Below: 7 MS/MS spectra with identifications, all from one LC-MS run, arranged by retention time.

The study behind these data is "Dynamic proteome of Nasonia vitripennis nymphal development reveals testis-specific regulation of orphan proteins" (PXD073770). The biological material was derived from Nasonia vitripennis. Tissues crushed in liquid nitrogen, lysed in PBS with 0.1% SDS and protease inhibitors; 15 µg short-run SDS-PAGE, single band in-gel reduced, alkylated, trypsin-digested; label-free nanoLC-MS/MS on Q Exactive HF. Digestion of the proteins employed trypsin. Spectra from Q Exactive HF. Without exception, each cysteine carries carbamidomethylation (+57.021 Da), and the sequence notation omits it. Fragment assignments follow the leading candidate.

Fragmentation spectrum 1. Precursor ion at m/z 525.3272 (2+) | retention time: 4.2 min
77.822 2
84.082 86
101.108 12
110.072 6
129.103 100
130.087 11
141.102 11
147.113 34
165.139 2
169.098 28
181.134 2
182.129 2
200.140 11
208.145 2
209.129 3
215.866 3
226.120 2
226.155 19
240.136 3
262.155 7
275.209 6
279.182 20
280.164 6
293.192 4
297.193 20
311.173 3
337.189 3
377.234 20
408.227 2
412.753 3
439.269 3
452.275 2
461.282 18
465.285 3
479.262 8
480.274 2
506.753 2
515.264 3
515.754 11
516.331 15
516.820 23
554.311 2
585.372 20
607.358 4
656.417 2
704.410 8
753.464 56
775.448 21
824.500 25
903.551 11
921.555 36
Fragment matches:
y1 +K 147.113
y2 +K 275.209
y6 585.372
y6²⁺ 293.192
y7 +A 656.417
y8 +P 753.464
y8²⁺ 377.234
y9 +A 824.500
y9²⁺ 412.753
y10 +P 921.555
y10²⁺ 461.282
b2 +KP 226.155
b3 +A 297.193
b5 +PA 465.285
b8 +PAA 704.410
b9 +A 775.448
b10 +K 903.551
b10²⁺ 452.275
y1-H2O 129.103
y1-NH3 130.087
b2-H2O 208.145
b2-NH3 209.129
b3-H2O 279.182
b3-NH3 280.164
a1 101.108
prec-NH3²⁺ 516.820
int(PA-CO) 141.102
int(PA) 169.098
int(AK) 200.140
int(APA) 240.136
int(APAA) 311.173
int(PAPA) 337.189
int(PAPAA) 408.227
int(PAAAK) 439.269
int(PAPAAA) 479.262
Imm-K-NH3 84.082
Suggested sequence: KPAPAPAAAKK
Estimated probability: 0.99
Cleavages seen: 8 of 10
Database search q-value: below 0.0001

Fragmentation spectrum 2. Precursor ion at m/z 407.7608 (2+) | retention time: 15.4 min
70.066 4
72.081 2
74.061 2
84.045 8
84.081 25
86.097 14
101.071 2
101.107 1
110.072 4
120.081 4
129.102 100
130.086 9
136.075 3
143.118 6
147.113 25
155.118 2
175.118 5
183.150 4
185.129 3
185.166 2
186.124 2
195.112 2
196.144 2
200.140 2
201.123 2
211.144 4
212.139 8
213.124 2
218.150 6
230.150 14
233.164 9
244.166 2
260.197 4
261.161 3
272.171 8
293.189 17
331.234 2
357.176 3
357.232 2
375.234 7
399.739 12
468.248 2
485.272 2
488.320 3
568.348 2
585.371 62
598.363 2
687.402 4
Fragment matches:
y1 +R 175.118
y3 +IS 375.234
y4 +L 488.320
y5 +P 585.371
y5²⁺ 293.189
b2 +TK 230.150
y5-NH3 568.348
b2-H2O 212.139
b2-NH3 213.124
a1 74.061
Imm-P 70.066
Imm-K-NH3 84.081
Imm-L/I 86.097
Imm-K 101.107
Suggested sequence: TKPLISR
Estimated probability: 0.99
Cleavages seen: 4 of 6
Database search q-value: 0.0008

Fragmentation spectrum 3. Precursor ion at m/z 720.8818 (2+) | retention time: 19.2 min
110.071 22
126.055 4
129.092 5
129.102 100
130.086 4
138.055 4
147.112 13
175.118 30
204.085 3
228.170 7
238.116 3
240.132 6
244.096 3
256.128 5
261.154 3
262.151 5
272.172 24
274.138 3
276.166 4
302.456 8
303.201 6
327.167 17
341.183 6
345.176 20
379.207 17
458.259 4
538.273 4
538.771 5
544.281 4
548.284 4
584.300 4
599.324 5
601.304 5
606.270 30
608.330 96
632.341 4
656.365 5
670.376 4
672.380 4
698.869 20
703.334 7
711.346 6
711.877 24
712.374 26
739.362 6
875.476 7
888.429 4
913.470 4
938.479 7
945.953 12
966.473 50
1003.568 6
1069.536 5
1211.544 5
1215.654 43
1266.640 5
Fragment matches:
y1 +R 175.118
y5 544.281
y6 +G 601.304
y7²⁺ +R 379.207
b3 +ATT 274.138
b4 +A 345.176
b5 +L 458.259
b13 1266.640
y9-NH3 966.473
b3-H2O 256.128
b4-H2O 327.167
prec-H2O²⁺ 711.877
prec-H2O²⁺ isotope 712.374
Suggested sequence: ATTALPERGPSNAR
Estimated probability: 0.99
Cleavages seen: 7 of 13
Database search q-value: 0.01

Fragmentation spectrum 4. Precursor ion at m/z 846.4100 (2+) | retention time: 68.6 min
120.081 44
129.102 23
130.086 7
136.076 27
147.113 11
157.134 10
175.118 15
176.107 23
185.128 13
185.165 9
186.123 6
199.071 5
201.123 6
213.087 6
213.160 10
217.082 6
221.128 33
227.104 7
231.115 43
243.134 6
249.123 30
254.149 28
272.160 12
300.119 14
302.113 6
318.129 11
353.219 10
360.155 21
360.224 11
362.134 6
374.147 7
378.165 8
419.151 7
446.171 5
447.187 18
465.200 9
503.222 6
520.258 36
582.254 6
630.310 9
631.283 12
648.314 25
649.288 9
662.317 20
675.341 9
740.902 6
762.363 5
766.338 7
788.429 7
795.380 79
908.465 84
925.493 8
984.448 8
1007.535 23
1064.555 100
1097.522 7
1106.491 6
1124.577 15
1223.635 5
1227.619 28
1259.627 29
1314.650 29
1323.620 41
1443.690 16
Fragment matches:
y1 +K 147.113
y3 +NV 360.224
y4 +C 520.258
y5 +Q 648.314
y6 +F 795.380
y7 +I 908.465
y8 +V 1007.535
y9 +G 1064.555
y10 +Y 1227.619
y11 +S 1314.650
y12 +E 1443.690
b2 +FT 249.123
b3 +E 378.165
b4 +S 465.200
y1-H2O 129.102
y1-NH3 130.086
y5-NH3 631.283
b2-H2O 231.115
b3-H2O 360.155
b4-H2O 447.187
b7-H2O 766.338
a2 221.128
int(VI-CO) 185.165
int(ES-H2O) 199.071
int(VI) 213.160
int(ES) 217.082
int(TES-H2O) 300.119
int(TES) 318.129
int(CNV) 374.147
Imm-F 120.081
Imm-Y 136.076
Suggested sequence: FTESYGVIFQCNVK
Estimated probability: 0.99
Cleavages seen: 11 of 13
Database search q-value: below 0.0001

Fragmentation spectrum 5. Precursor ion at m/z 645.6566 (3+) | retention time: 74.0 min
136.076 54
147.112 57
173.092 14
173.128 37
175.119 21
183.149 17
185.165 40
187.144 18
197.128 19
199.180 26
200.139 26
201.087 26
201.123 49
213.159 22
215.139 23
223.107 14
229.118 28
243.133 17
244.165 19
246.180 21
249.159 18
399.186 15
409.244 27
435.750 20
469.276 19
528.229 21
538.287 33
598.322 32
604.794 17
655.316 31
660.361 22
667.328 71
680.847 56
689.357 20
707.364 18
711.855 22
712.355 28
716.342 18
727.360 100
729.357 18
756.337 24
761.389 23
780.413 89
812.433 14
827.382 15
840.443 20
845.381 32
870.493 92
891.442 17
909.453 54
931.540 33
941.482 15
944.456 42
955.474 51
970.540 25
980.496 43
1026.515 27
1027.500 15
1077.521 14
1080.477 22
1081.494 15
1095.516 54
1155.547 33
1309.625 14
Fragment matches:
y1 +K 147.112
y2 +V 246.180
y3 +Y 409.244
y4 +E 538.287
y5 +E 667.328
y6 +L 780.413
y7 +E 909.453
y8 +A 980.496
y9 +D 1095.516
b2 +KA 200.139
b5 +PTA 469.276
b6 +E 598.322
b7 +E 727.360
b8 +L 840.443
b9 +D 955.474
b10 +A 1026.515
b11 +E 1155.547
y7-H2O 891.442
y9-H2O 1077.521
int(TA) 173.092
int(AE) 201.087
int(LD-CO) 201.123
int(EL-CO) 215.139
int(LD) 229.118
int(EL) 243.133
int(PTAE) 399.186
int(PTAEE) 528.229
Imm-Y 136.076
Suggested sequence: KAPTAEELDAELEEYVK
Estimated probability: 0.99
Cleavages seen: 13 of 16
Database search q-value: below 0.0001

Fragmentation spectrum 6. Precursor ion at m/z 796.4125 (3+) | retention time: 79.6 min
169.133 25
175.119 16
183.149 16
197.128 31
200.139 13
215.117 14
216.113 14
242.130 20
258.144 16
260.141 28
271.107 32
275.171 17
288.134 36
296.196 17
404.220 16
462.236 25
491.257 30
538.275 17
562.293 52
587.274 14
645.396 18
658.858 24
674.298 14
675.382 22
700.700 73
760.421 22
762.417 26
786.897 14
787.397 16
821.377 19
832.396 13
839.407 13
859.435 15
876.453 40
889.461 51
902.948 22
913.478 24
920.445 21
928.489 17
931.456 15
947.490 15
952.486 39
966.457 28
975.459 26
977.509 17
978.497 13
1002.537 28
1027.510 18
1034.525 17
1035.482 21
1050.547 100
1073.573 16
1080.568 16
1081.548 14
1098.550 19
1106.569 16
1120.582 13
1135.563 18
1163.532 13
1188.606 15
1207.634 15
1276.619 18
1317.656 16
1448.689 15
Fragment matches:
y2 +QK 275.171
y3 +E 404.220
y5 +KL 645.396
y6 +D 760.421
y7 +E 889.461
y8 +I 1002.537
y9 +A 1073.573
y10 +D 1188.606
y11 +E 1317.656
y12 +M 1448.689
y15²⁺ +KDI 902.948
y16²⁺ +V 952.486
y18²⁺ +PV 1050.547
y18³⁺ 700.700
b2 +WT 288.134
y2-NH3 258.144
a2 260.141
int(PVV) 296.196
Suggested sequence: WTPVVKDIMEDAIEDKLEQK
Estimated probability: 0.99
Cleavages seen: 13 of 19
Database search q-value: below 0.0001

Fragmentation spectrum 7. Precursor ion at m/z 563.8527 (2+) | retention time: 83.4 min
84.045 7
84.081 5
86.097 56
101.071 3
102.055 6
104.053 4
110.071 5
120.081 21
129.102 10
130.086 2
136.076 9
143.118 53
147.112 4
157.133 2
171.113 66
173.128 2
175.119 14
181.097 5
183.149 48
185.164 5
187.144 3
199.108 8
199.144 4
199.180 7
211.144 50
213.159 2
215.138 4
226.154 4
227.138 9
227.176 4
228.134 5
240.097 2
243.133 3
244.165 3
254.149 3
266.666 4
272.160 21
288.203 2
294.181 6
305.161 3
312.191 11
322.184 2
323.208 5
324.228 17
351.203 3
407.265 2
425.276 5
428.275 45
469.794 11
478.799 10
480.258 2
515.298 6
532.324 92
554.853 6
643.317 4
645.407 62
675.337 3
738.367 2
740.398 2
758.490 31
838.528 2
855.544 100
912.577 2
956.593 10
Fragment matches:
y1 +R 175.119
y2 +F 322.184
y4 +PI 532.324
y5 +L 645.407
y5²⁺ 323.208
y6 +I 758.490
y7 +P 855.544
y7²⁺ 428.275
y8 +T 956.593
y8²⁺ 478.799
b2 +GI 171.113
b3 +T 272.160
y2-NH3 305.161
y4-NH3 515.298
y8-H2O²⁺ 469.794
b3-H2O 254.149
b4-H2O 351.203
a2 143.118
a3 244.165
int(TP-H2O) 181.097
int(PI-CO) 183.149
int(IT-CO) 187.144
int(TP) 199.108
int(IL-CO) 199.180
int(PI) 211.144
int(IT) 215.138
int(IL) 227.176
int(ITP-H2O) 294.181
int(ITP) 312.191
int(PIL) 324.228
int(ITPI) 425.276
Imm-L/I 86.097
Imm-F 120.081
Suggested sequence: GITPILPIFR
Estimated probability: 0.99
Cleavages seen: 7 of 9
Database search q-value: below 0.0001